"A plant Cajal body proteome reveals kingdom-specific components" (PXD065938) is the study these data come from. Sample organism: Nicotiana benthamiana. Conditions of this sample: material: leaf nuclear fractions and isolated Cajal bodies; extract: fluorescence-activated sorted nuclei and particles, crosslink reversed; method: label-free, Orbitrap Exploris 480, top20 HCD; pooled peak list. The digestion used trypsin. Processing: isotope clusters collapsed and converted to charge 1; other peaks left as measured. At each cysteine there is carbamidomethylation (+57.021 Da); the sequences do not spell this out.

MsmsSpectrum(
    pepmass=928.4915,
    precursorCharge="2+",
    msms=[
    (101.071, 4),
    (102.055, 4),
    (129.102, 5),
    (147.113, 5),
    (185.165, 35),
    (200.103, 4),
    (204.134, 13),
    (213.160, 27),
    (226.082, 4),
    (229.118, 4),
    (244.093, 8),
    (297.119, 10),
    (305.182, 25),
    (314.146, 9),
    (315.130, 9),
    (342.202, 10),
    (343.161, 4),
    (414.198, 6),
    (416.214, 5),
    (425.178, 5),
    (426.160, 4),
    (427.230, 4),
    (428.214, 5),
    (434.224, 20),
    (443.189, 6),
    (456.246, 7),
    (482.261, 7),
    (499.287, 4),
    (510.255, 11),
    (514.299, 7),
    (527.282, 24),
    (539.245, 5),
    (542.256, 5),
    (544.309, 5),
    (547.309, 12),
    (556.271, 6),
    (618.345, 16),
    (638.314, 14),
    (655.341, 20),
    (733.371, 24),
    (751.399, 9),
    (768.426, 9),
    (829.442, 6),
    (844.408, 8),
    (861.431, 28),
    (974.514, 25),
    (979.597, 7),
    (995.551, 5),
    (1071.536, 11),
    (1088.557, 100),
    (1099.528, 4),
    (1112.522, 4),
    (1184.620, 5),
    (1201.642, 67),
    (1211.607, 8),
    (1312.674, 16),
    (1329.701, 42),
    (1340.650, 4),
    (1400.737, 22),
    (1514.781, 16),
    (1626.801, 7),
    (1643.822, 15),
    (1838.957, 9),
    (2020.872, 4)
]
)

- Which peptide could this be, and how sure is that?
  LVENAQINLQDALETGK 0.99

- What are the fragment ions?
  imm(Q) at 101.071 | imm(E) at 102.055 | y1-H2O at 129.102 | y1 at 147.113 | a2 at 185.165 | int(AQ) at 200.103 | y2 at 204.134 | b2 at 213.160 | int(EN-H2O) at 226.082 | int(VE) at 229.118 | int(EN) at 244.093 | int(ENA-H2O) at 297.119 | y3 at 305.182 | int(NAQ) at 314.146 | int(ENA) at 315.130 | b3 at 342.202 | int(VEN) at 343.161 | int(VENA) at 414.198 | y4-H2O at 416.214 | int(NAQI) at 427.230 | int(LQDA) at 428.214 | y4 at 434.224 | int(ENAQ) at 443.189 | b4 at 456.246 | a5 at 499.287 | b5-NH3 at 510.255 | b5 at 527.282 | y5 at 547.309 | y6 at 618.345 | b6-NH3 at 638.314 | b6 at 655.341 | y7 at 733.371 | b7-NH3 at 751.399 | b7 at 768.426 | y8-NH3 at 844.408 | y8 at 861.431 | y9 at 974.514 | b9 at 995.551 | y10-NH3 at 1071.536 | y10 at 1088.557 | y11-NH3 at 1184.620 | y11 at 1201.642 | y12-NH3 at 1312.674 | y12 at 1329.701 | y13 at 1400.737 | y14 at 1514.781 | y15-NH3 at 1626.801 | y15 at 1643.822

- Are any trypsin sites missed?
  No, none.

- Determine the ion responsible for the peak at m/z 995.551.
  Ion: b9. m/z: 995.551. Corresponds to the first 9 residues (LVENAQINL), charge 1+.